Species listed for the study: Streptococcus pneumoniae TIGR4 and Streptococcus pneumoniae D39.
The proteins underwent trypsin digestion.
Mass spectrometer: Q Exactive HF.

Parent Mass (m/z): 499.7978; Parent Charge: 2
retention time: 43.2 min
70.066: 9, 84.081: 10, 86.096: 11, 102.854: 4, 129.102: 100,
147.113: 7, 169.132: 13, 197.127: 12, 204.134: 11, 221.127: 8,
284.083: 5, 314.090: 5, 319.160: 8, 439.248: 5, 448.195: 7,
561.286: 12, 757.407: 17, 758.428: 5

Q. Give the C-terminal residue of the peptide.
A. Lysine, K.

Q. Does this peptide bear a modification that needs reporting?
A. No modification to report.

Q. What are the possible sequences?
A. IKPVLEDGK (prob. 0.99)

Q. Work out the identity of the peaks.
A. 147.113 (y1) | 204.134 (y2) | 319.160 (y3) | 448.195 (y4) | 561.286 (y5) | 757.407 (y7) | 129.102 (y1-H2O) | 70.066 (P immonium) | 84.081 (K-NH3 immonium) | 86.096 (L/I immonium)

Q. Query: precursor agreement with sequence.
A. Expected m/z 499.7977; deviation +0.3 ppm.

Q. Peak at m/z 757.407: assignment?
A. The identity of the m/z 757.407 peak is y7: the last 7 residues (PVLEDGK), charge 1+.